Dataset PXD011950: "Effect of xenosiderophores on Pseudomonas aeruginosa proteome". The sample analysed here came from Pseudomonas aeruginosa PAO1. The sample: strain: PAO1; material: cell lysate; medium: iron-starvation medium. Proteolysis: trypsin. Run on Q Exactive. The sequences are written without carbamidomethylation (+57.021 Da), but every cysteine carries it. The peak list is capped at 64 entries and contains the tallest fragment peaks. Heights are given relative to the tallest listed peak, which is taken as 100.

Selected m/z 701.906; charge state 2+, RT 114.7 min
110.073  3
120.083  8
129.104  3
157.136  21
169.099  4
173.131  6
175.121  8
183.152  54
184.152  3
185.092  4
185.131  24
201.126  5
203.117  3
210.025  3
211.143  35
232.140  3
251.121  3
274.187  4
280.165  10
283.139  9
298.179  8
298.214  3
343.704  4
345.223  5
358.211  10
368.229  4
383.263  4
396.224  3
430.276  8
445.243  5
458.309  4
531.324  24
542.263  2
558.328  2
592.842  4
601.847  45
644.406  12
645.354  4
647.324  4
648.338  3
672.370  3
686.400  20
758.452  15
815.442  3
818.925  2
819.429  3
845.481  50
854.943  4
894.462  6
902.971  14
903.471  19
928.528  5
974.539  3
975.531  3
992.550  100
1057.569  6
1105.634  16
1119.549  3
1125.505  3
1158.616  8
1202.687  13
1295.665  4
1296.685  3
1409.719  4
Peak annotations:
y1: 175.121
y2: 274.187
y4: 430.276
y5: 531.324
y6: 644.406
y7: 758.452
y8: 845.481
y9: 992.550
y10: 1105.634
y11: 1202.687
y11²⁺: 601.847
b2: 201.126
b3: 298.179
b5: 558.328
b6: 645.354
y9-H2O: 974.539
y9-NH3: 975.531
y11-H2O²⁺: 592.842
b3-H2O: 280.165
a2: 173.131
SP internal: 185.092
PI internal: 211.143
PIF internal: 358.211
SPIF internal: 445.243
PIFSNI internal: 672.370
imm. F: 120.083
Leading candidate: LSPIFSNITGVVR
Assignment confidence: secure
Modified residues: none
Theoretical neutral mass: 1401.7980 Da
Intensity explained: 60%
Cleavages seen: 10 of 12
Protein: Immune protein Tsi7 (tsi7, Q9I732)
Location: 5-17
Taxon: Pseudomonas aeruginosa
Order not shown by the fragments: L1-S2, G10-V11
Another precursor seems to contribute: AIIPANINHTELEPMIIGR, charge 3, m/z 701.39; its peaks: y2 232.140, b3 298.214, y3 345.223, y4 458.309, y6 686.400, y7 815.442, y8 928.528, y9 1057.569, y10 1158.616, y12 1409.719